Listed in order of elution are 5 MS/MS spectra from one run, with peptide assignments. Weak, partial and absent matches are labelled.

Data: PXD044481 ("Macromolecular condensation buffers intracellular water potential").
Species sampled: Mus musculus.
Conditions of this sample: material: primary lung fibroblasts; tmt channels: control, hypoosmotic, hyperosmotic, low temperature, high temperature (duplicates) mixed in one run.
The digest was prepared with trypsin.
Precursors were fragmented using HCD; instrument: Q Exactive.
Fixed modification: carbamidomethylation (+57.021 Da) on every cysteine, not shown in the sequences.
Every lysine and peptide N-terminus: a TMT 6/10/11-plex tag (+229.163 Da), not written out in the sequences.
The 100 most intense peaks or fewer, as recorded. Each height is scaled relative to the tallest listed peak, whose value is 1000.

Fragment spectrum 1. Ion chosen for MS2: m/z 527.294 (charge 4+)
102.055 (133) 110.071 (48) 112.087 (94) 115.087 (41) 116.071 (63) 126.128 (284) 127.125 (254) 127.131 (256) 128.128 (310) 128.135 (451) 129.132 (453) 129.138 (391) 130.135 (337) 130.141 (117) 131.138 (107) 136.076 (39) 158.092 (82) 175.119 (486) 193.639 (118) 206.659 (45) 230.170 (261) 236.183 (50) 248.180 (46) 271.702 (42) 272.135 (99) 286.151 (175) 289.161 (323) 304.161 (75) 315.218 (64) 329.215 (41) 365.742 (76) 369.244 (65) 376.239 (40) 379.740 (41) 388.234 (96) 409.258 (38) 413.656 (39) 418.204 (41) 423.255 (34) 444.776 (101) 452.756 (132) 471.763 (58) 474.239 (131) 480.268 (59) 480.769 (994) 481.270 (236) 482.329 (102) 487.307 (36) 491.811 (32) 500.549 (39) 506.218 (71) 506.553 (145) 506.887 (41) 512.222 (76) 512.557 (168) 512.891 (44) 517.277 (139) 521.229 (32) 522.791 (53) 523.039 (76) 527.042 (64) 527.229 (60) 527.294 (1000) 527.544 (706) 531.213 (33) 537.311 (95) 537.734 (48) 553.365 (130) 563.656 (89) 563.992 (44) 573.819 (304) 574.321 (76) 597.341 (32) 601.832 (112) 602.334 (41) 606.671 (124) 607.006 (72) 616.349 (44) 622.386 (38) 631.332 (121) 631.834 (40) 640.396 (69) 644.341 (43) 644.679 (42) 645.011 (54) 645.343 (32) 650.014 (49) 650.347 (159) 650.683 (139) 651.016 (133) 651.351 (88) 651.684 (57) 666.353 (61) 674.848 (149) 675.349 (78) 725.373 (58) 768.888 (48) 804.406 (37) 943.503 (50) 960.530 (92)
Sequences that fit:
- RLASTSDIEEKENR (prob. 99%)
Peak identities: immonium E (102.055); immonium R-NH3 (112.087); reporter ion (126.128); reporter ion (127.125); reporter ion (127.131); reporter ion (128.128); reporter ion (128.135); reporter ion (129.132); reporter ion (129.138); reporter ion (130.135); reporter ion (130.141); reporter ion (131.138); y1-NH3 (158.092); y1 (175.119); b1^2 (193.639); whole tag (230.170); y2-NH3 (272.135); y2 (289.161); b4^2 (329.215); b5^2 (379.740); y4^2 (388.234); y3 (418.204); b6^2 (423.255); y5^2 (452.756); b7-H2O^2 (471.763); b7^2 (480.769); b7^2+i (481.270); b2-NH3 (482.329); internal-EK (487.307); y6^2 (517.277); precursor-H2O^4 (522.791); precursor-NH3^4 (523.039); precursor^4 (527.294); precursor^4+i (527.544); b8^2 (537.311); b3-NH3 (553.365); b11^3 (563.656); b11^3+i (563.992); y7^2 (573.819); y7^2+i (574.321); b9^2 (601.832); b9^2+i (602.334); b12^3 (606.671); b12^3+i (607.006); internal-EEK (616.349); y8^2 (631.332); y8^2+i (631.834); b4-NH3 (640.396); b10^2 (666.353); y9^2 (674.848); y9^2+i (675.349); y10^2 (725.373); y11^2 (768.888); y12^2 (804.406); b7-NH3 (943.503); b7 (960.530)

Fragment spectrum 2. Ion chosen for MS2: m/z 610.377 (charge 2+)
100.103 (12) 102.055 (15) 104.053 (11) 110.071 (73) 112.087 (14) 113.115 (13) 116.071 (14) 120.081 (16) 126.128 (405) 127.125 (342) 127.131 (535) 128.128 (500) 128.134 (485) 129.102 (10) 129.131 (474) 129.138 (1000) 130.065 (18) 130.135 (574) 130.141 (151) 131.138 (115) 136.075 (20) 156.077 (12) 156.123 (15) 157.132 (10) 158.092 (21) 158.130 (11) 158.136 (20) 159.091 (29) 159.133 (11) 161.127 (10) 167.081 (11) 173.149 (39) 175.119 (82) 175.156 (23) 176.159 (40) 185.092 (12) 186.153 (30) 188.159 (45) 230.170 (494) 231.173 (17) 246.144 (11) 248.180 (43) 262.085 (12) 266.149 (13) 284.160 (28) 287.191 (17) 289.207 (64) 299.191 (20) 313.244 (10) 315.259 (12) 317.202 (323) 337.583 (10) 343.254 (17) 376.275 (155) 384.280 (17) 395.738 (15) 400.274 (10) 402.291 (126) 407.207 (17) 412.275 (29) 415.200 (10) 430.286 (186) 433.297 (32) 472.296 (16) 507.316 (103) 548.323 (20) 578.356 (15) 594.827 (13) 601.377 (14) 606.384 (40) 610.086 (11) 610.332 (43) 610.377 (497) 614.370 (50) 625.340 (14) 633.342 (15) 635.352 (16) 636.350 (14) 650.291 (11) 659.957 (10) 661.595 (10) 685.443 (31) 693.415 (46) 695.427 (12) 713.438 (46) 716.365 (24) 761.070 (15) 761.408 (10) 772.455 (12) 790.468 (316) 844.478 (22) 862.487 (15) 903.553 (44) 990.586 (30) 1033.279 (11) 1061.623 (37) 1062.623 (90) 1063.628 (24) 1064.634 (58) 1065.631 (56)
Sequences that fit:
- SLPSVMK (prob. 99%)
Peak identities: immonium M (104.053); reporter ion (126.128); reporter ion (127.125); reporter ion (127.131); reporter ion (128.128); reporter ion (128.134); reporter ion (129.131); reporter ion (129.138); reporter ion (130.135); reporter ion (130.141); reporter ion (131.138); internal-PS-H2O (167.081); internal-PS (185.092); whole tag (230.170); whole tag+i (231.173); internal-PSV-H2O (266.149); internal-PSV (284.160); a1 (289.207); b1 (317.202); y1 (376.275); y5^2 (395.738); a2 (402.291); b2-H2O (412.275); internal-PSVM (415.200); b2 (430.286); y2 (507.316); precursor-H2O^2 (601.377); y3 (606.384); precursor^2 (610.377); b4 (614.370); a5 (685.443); y4 (693.415); b5-H2O (695.427); b5 (713.438); y5-H2O (772.455); y5 (790.468); b6 (844.478); y6 (903.553)

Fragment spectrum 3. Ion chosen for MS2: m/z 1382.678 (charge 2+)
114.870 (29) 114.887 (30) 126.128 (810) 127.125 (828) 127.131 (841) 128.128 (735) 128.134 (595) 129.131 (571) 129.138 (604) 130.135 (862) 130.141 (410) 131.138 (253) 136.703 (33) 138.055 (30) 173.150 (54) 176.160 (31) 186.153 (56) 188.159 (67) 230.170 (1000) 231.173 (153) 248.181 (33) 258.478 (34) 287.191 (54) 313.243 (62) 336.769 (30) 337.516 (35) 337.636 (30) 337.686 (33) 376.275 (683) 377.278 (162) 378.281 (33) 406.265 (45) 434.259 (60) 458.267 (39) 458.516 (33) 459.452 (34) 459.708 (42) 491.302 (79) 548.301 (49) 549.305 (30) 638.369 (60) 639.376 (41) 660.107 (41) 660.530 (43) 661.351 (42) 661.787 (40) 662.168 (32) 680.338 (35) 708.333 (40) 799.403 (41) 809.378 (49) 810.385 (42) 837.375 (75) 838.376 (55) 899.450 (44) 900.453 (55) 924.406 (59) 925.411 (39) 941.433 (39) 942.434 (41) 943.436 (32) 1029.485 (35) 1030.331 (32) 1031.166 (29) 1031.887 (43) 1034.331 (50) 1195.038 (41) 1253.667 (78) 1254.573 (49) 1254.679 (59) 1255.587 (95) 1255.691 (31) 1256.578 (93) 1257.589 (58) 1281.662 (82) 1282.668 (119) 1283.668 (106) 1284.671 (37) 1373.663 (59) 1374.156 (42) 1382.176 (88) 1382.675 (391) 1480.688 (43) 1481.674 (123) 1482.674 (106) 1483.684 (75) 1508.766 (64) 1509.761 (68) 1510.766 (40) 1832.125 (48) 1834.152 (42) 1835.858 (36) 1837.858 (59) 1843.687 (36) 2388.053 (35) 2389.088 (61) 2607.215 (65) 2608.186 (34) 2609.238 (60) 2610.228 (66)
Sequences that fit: not identified

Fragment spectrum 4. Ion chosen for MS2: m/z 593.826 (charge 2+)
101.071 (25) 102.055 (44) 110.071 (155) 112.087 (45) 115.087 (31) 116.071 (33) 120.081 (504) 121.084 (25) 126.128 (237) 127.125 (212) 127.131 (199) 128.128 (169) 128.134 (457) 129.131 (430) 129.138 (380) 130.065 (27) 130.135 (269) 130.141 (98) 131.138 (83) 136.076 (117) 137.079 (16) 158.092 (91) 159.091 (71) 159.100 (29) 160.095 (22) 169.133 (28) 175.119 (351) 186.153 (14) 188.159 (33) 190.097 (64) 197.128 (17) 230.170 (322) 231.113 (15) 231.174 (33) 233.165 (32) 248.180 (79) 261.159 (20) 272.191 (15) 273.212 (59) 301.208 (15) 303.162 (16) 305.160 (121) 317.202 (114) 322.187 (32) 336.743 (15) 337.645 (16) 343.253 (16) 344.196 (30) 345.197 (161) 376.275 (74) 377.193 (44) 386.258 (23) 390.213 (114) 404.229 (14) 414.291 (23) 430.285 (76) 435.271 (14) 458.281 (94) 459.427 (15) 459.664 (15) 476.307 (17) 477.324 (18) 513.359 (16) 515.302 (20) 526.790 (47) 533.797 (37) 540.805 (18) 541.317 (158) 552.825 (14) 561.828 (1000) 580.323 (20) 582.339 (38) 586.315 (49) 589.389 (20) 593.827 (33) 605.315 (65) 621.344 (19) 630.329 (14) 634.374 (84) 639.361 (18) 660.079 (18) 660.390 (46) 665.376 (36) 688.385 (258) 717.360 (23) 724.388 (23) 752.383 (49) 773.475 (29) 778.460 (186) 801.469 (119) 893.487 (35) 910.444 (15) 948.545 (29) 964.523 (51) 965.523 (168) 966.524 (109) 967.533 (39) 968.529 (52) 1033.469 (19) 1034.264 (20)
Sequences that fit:
- DLM(+15.99)FIFR (prob. 50%)
- DIM(+15.99)FLFR (prob. 50%)
The sequence fits with Ile and with Leu.
Peak identities under the best match: immonium R-NH3 (112.087); immonium F (120.081); immonium F+i (121.084); reporter ion (126.128); reporter ion (127.125); reporter ion (127.131); reporter ion (128.128); reporter ion (128.134); reporter ion (129.131); reporter ion (129.138); reporter ion (130.135); reporter ion (130.141); reporter ion (131.138); y1-NH3 (158.092); y1 (175.119); whole tag (230.170); whole tag+i (231.174); y2-NH3 (305.160); a1 (317.202); y2 (322.187); b1 (345.197); a2 (430.285); y3 (435.271); b2 (458.281); b3-CH4SO (541.317); precursor-CH4SO^2 (561.828); y4 (582.339); precursor^2 (593.827); b3 (605.315); y5-CH4SO (665.376); b4-CH4SO (688.385); a4 (724.388); b4 (752.383); y6-CH4SO (778.460); b5-CH4SO (801.469)

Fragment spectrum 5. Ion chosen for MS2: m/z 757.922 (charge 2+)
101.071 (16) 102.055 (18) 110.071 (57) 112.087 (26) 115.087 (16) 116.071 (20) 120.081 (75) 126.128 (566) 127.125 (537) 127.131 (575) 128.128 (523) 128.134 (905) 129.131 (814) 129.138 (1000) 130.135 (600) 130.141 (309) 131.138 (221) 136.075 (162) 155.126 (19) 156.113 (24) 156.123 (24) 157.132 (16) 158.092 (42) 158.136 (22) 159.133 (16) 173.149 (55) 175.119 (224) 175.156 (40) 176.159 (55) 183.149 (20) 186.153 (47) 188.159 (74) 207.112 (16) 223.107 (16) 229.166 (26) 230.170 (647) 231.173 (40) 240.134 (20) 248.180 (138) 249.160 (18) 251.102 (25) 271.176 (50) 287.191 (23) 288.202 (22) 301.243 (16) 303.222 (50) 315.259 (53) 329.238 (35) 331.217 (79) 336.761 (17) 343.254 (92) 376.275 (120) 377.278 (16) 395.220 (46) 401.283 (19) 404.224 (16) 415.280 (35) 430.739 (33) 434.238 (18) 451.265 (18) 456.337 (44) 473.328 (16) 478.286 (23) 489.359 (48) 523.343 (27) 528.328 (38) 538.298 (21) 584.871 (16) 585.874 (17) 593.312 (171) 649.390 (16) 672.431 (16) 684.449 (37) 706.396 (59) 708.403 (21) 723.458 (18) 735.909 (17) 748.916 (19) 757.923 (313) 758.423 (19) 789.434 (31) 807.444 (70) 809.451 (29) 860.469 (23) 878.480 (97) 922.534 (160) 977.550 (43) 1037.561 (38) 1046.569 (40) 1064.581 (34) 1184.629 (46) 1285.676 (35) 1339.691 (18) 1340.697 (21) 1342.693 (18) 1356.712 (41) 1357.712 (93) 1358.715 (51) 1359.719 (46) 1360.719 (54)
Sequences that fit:
- TFDLTAVSYLR (prob. 99%)
Peak identities: immonium R-NH3 (112.087); immonium F (120.081); reporter ion (126.128); reporter ion (127.125); reporter ion (127.131); reporter ion (128.128); reporter ion (128.134); reporter ion (129.131); reporter ion (129.138); reporter ion (130.135); reporter ion (130.141); reporter ion (131.138); immonium Y (136.075); y1-NH3 (158.092); y1 (175.119); whole tag (230.170); whole tag+i (231.173); y2-NH3 (271.176); y2 (288.202); a1 (303.222); b1 (331.217); y3-NH3 (434.238); y3 (451.265); b2 (478.286); y4 (538.298); b3 (593.312); b4 (706.396); y6 (708.403); precursor-H2O^2 (748.916); precursor^2 (757.923); precursor^2+i (758.423); b5-H2O (789.434); b5 (807.444); y7 (809.451); b6-H2O (860.469); b6 (878.480); y8 (922.534); b7 (977.550); y9 (1037.561); b8-H2O (1046.569); b8 (1064.581); y10 (1184.629)